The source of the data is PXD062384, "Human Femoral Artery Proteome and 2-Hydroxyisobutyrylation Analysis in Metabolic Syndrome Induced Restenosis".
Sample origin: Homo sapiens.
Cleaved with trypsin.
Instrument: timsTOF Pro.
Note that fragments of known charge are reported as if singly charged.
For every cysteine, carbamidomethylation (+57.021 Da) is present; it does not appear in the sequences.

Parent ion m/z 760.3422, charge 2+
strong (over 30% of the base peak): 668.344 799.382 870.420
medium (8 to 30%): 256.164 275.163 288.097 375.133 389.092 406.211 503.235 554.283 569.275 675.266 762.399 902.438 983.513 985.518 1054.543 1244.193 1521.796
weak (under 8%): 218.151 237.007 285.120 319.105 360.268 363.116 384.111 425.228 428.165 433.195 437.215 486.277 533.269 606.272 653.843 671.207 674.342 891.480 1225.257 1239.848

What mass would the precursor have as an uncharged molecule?
Neutral mass = 2 × (m/z − 1.00728) = 1518.670 Da.

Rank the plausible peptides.
SMSCALAMVYMGAK (confident, 99%)

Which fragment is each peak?
y2 218.151, internal ALA 256.164, b3-H2O 288.097, internal SCA 319.105, y4 406.211, y5 569.275, y6 668.344, y7 799.382, y8 870.420, y9 983.513, y10 1054.543

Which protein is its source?
Serpin B6 (SERPINB6, P35237), residues 33 to 46.

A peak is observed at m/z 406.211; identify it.
The ion y4 accounts for m/z 406.211: the last 4 residues (MGAK), charge 1+.

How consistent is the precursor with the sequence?
Theoretical m/z 760.3424; mass error -0.3 ppm.

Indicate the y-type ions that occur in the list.
y2, y4, y5, y6, y7, y8, y9 and y10.